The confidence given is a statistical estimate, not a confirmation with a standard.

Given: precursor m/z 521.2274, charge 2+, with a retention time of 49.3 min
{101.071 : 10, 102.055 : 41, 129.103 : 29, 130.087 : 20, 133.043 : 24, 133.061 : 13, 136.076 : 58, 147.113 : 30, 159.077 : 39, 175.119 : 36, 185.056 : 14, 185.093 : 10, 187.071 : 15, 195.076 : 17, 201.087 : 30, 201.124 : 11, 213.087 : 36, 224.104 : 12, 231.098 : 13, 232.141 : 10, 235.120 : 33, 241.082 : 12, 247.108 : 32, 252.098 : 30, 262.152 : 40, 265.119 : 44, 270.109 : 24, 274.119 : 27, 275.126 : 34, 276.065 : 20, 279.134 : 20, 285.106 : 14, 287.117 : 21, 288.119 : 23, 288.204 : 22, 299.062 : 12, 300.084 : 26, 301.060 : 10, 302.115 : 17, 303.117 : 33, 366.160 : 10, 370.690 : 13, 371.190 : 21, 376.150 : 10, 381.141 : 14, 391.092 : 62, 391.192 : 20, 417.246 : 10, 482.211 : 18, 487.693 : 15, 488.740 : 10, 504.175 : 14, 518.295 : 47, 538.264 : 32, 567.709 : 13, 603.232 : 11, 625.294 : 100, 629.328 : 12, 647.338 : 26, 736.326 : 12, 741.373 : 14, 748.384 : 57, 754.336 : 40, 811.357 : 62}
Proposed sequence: [Acetyl]-STGESFESR (0.99)
Error: -0.8 ppm; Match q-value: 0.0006; Protein match: Rho-associated protein kinase (ROCK1, A0A8V0XRE1); Protein's organism: Gallus gallus; Measured neutral mass: 1040.440 Da; Order taken from the database: S1-T2
Explained peaks: 102.055 = a1; 175.119 = y1; 213.087 = b2-H2O; 231.098 = b2; 262.152 = y2; 270.109 = b3-H2O; 288.119 = b3; 391.192 = y3; 538.264 = y4; 625.294 = y5; 736.326 = y6-H2O; 754.336 = y6; 811.357 = y7

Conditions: Experimental condition: organism: Gallus gallus; fraction: high-pH fraction 7. Proteins were proteolysed with trypsin. Tandem mass spectra were obtained on Q Exactive by means of HCD fragmentation.